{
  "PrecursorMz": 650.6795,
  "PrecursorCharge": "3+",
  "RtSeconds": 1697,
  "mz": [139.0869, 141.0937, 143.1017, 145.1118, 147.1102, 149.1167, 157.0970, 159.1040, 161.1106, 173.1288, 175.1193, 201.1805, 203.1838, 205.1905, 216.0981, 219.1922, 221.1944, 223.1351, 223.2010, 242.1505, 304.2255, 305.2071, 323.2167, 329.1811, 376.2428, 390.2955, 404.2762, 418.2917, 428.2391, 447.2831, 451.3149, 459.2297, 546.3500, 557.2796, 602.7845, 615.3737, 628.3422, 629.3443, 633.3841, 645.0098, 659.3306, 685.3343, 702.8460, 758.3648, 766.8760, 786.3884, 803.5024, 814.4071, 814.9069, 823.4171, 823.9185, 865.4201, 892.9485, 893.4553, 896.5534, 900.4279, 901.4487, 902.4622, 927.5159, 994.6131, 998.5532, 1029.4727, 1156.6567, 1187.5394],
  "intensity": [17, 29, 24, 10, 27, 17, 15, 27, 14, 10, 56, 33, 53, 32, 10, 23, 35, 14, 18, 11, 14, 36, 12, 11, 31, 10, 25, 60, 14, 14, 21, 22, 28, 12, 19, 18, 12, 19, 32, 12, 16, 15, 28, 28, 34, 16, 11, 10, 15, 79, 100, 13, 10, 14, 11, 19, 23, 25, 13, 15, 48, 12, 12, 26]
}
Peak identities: 175.12 is y1 +R | 223.14 is y3^2 +NR | 602.78 is y10^2 | 659.33 is y11^2 +I | 766.88 is y13^2 +SQ | 418.29 is b1 +(itraq8)-L | 633.38 is b3 +SQ | 803.50 is b5 +IG | 428.24 is y3-17 | 557.28 is y4-17 | 685.33 is y5-18 | 786.39 is y6-18 | 1187.54 is y10-17 | 758.36 is y13-17^2 | 615.37 is b3-18 | 390.30 is a1 | 645.01 is parent-17^3 | 329.18 is int(SQI)
Leading candidate: (itraq8)-LSQIGVEN(deam)TEENRR (confidence 40%); alternatively none of these (confidence 60%)

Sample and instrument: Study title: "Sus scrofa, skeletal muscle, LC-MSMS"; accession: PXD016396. Organism(s): Sus scrofa domesticus. Protease for the digest: trypsin. Spectra were acquired by HCD fragmentation; the instrument was Orbitrap Fusion.